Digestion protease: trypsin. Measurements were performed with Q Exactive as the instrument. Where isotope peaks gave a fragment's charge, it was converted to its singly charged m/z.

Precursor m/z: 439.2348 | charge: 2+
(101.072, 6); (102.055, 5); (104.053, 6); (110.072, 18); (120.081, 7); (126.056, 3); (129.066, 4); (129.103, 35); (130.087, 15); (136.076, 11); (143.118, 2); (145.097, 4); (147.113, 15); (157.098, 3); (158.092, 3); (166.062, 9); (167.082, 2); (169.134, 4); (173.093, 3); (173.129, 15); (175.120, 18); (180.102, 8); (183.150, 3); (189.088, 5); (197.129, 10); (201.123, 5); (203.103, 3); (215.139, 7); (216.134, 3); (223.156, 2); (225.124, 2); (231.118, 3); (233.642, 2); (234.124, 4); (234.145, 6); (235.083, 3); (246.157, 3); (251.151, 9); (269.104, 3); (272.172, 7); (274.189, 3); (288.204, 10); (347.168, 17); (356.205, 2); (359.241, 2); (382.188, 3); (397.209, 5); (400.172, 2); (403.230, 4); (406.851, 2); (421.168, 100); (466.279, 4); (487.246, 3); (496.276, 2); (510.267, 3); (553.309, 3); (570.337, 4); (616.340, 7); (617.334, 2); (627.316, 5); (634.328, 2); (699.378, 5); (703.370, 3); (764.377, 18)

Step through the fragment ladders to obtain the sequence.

Charge 2+ and m/z 439.2348 put the neutral mass of the precursor at 876.455 Da.

y ions, from the C-terminus, starting at water plus a proton (19.018):
y1 147.113: +128.095 = K
y2 234.145: +87.032 = S
y3 397.209: +163.064 = Y
y4 496.276: +99.067 = V
y5 627.316: +131.040 = M
y6 764.377: +137.061 = H
From the last y ion to the whole peptide (MH+): 113.09 = L/I

b series read N-terminus first; origin at a proton (1.007):
b2 251.151: +250.144 = maybe H + L/I; order not shown
b3 382.188: +131.037 = M

IHMVYSK, calculated mass 876.453 Da, is the peptide that was matched. The masses do not tell L from I, so that choice is not read from the ladders.

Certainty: high, 99%
Peak labels:
| m/z | ion |
|---|---|
| 104.05 | M immonium |
| 110.07 | H immonium |
| 129.10 | y1-H2O |
| 130.09 | y1-NH3 |
| 136.08 | Y immonium |
| 147.11 | y1 |
| 216.13 | y2-H2O |
| 223.16 | a2 |
| 234.15 | y2 |
| 251.15 | b2 |
| 382.19 | b3 |
| 397.21 | y3 |
| 496.28 | y4 |
| 627.32 | y5 |
| 764.38 | y6 |